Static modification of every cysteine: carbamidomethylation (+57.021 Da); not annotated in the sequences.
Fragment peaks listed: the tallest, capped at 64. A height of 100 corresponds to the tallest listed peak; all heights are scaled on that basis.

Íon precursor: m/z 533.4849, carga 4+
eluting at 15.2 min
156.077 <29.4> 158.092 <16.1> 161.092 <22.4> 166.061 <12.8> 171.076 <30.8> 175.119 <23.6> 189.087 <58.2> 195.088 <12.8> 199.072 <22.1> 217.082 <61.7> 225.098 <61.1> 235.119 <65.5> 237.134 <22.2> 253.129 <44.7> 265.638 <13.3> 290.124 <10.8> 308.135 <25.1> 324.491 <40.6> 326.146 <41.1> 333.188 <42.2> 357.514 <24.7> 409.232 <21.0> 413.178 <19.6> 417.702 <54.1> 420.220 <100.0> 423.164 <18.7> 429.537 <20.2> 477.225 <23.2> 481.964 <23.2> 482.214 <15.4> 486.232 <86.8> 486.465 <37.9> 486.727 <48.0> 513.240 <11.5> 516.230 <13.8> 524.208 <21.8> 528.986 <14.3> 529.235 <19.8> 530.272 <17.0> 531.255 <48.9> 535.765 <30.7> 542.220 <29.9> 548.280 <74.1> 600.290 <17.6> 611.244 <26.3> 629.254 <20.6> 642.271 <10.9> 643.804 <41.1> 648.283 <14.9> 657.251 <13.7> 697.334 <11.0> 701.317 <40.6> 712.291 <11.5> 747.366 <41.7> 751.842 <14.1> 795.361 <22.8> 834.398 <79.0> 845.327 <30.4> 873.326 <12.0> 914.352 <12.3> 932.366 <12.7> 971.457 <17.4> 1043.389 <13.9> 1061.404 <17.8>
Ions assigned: y(1) = 156.077 | y(2) = 253.129 | y(3) = 409.232 | y(7) = 747.366 | y(8) = 834.398 | y(8) 2+ = 417.702 | y(9) = 971.457 | y(9) 2+ = 486.232 | y(9) 3+ = 324.491 | y(10) 2+ = 535.765 | y(10) 3+ = 357.514 | y(11) 2+ = 600.290 | y(12) 2+ = 643.804 | y(12) 3+ = 429.537 | y(13) 2+ = 701.317 | y(14) 2+ = 751.842 | y(15) 2+ = 795.361 | y(18) 3+ = 648.283 | y(18) 4+ = 486.465 | b(2) = 189.087 | b(3) = 326.146 | b(4) = 413.178 | b(5) = 542.220 | b(6) = 629.254 | b(8) = 845.327 | b(8) 2+ = 423.164 | b(9) = 932.366 | b(10) = 1061.404 | y(2)-H2O = 235.119 | y(9)-H2O 2+ = 477.225 | b(2)-H2O = 171.076 | b(3)-H2O = 308.135 | b(5)-H2O = 524.208 | b(6)-H2O = 611.244 | b(7)-H2O = 712.291 | b(9)-H2O = 914.352 | b(10)-H2O = 1043.389 | a(2) = 161.092 | p-H2O 4+ = 528.986 | SE-H2O internal = 199.072 | SE internal = 217.082 | SH internal = 225.098 | VH internal = 237.134 | p-H2O 4+ iso1 = 529.235
Call: TSHSESTDSEVHSGGSHRPH
Conf.: high
Modified residues: none; Theoretical neutral mass: 2129.9111 Da; Precursor mass error: -0.3 ppm; Share of listed intensity explained: 72%; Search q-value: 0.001; From protein: Filaggrin-2 (FLG2, Q5D862); Position in protein: 1574-1593; Taxon: Homo sapiens; Observed mass: 2129.910 Da; Termini: one end was not made by the enzyme

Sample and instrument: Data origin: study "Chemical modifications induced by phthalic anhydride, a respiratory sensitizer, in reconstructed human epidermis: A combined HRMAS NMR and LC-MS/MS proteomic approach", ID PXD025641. organism=Homo sapiens. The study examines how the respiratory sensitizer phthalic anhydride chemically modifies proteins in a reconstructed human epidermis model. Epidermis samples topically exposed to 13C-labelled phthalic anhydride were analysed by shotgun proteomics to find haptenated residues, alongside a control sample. Sample details: material: reconstructed human epidermis; treatment: phthalic anhydride (13C). Proteins were proteolysed with trypsin. MS instrument: Q Exactive HF.